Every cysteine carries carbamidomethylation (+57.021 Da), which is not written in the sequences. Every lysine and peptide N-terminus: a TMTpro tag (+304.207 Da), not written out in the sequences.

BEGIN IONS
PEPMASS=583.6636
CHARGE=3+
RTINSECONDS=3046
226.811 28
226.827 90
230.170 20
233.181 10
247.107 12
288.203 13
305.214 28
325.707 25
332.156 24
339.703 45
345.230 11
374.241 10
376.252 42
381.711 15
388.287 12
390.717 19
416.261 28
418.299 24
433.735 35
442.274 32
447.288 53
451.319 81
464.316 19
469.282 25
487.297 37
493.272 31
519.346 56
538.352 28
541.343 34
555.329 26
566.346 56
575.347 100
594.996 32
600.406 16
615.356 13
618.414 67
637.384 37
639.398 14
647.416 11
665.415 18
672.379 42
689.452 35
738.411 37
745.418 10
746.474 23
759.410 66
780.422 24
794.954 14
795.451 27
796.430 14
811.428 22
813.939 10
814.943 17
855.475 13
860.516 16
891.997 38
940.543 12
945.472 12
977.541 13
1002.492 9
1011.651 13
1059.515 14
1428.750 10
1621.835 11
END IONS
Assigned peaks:
305.214 → tag ion
339.703 → b3^2
433.735 → b5^2
442.274 → b1
451.319 → y1
541.343 → b2
637.384 → y3
940.543 → y6
Suggested sequence: HVHMGFVGEK
Confidence in the match: strong, 95%
Alternative assignments: none in contention
Modifications: only the fixed ones | Molecular formula: C67[13C]14H127N17[15N]4O19S | Precursor mass error: +0.0 ppm | Bonds covered: 7 of 9 | Source protein: Pyridoxal phosphate biosynthetic protein (pdxA, Q3V7R5) | Residues: 135-144 | Protein's organism: Bdellovibrio bacteriovorus | Precursor neutral mass: 1747.969 Da | Stretches of unproven order: F6-V7, G8-E9
Likely interfering peptide: ITVAGGGESGQAGAIR/3 at m/z 583.32, with y2 288.203, y4 416.261, y5 487.297, b2 519.346, y6 615.356, b3 618.414, y7 672.379, b4 689.452, b5 746.474, y8 759.410, b7 860.516, y10 945.472, y11 1002.492, y12 1059.515

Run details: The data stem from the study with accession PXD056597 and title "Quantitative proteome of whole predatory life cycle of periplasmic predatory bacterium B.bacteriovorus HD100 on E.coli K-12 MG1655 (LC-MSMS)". The sample material stems from Bdellovibrio bacteriovorus HD100. The protease here was trypsin. MS/MS acquired on Orbitrap Fusion Lumos.